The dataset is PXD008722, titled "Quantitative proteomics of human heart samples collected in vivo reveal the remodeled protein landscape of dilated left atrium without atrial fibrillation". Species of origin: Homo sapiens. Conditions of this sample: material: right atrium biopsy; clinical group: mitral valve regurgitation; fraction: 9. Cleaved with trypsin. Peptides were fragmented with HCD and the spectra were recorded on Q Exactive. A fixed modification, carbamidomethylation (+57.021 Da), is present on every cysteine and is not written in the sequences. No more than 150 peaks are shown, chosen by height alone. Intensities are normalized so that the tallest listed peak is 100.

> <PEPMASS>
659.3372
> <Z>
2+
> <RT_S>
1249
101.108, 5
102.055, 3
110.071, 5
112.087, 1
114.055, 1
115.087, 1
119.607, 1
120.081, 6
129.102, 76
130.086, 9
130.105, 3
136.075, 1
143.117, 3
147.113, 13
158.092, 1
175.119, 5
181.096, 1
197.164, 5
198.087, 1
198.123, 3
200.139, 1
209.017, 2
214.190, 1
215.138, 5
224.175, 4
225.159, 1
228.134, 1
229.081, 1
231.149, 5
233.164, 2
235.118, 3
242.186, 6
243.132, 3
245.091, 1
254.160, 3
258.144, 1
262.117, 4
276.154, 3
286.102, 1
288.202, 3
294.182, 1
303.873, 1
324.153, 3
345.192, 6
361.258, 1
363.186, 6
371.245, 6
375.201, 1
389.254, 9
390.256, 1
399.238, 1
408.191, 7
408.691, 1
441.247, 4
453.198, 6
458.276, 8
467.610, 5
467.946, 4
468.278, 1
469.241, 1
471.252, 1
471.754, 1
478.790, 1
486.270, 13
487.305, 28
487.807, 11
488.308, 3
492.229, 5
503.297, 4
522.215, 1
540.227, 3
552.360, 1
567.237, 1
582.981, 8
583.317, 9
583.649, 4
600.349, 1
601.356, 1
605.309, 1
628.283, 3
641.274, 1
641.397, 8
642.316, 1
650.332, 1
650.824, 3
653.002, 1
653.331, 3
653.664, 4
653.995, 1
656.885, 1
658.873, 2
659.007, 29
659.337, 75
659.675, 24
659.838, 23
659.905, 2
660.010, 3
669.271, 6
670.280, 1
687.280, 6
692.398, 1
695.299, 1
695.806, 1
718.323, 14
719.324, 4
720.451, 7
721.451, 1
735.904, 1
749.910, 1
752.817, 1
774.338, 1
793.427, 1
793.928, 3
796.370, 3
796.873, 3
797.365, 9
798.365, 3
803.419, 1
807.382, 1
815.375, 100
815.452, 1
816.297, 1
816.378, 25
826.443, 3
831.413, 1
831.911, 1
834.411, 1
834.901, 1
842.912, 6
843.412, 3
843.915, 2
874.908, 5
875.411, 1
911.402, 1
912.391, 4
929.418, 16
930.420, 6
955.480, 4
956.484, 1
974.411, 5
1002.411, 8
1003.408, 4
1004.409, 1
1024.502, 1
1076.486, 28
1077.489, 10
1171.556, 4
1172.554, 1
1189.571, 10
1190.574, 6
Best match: KLFNPPEESEK (99%)
Formula: C59H92N14O20; Calculated monoisotopic mass: 1316.6612 Da; Intensity explained: 65%; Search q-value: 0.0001; Protein match: COX assembly mitochondrial protein 2 homolog (CMC2, Q9NRP2); Observed mass: 1316.660 Da
Annotation: [(101.108, "a_1"), (102.055, "imm. E"), (120.081, "imm. F"), (129.102, "y_1-H2O"), (130.086, "y_1-NH3"), (130.105, "y_1-H2O iso1"), (147.113, "y_1"), (214.190, "a_2"), (224.175, "b_2-H2O"), (225.159, "b_2-NH3"), (242.186, "b_2"), (258.144, "y_2-H2O"), (262.117, "int FN"), (276.154, "y_2"), (324.153, "int PPE"), (361.258, "a_3"), (363.186, "y_3"), (371.245, "b_3-H2O"), (375.201, "int LFN"), (389.254, "b_3"), (390.256, "b_3 iso1"), (408.191, "y_7^2+"), (408.691, "y_7^2+ iso1"), (453.198, "int PPEE"), (469.241, "b_8-H2O^2+"), (486.270, "b_4-NH3"), (492.229, "y_4"), (503.297, "b_4"), (540.227, "int PPEES"), (583.317, "b_5-NH3"), (600.349, "b_5"), (601.356, "b_5 iso1"), (650.332, "prec-H2O^2+"), (650.824, "prec-NH3^2+"), (659.337, "prec^2+"), (659.838, "prec^2+ iso1"), (669.271, "int PPEESE"), (670.280, "int PPEESE iso1"), (718.323, "y_6"), (719.324, "y_6 iso1"), (797.365, "y_7-H2O"), (798.365, "y_7-H2O iso1"), (815.375, "y_7"), (816.378, "y_7 iso1"), (826.443, "b_7"), (911.402, "y_8-H2O"), (912.391, "y_8-NH3"), (929.418, "y_8"), (930.420, "y_8 iso1"), (955.480, "b_8"), (956.484, "b_8 iso1"), (1024.502, "b_9-H2O"), (1076.486, "y_9"), (1077.489, "y_9 iso1"), (1171.556, "b_10"), (1172.554, "b_10 iso1"), (1189.571, "y_10"), (1190.574, "y_10 iso1")]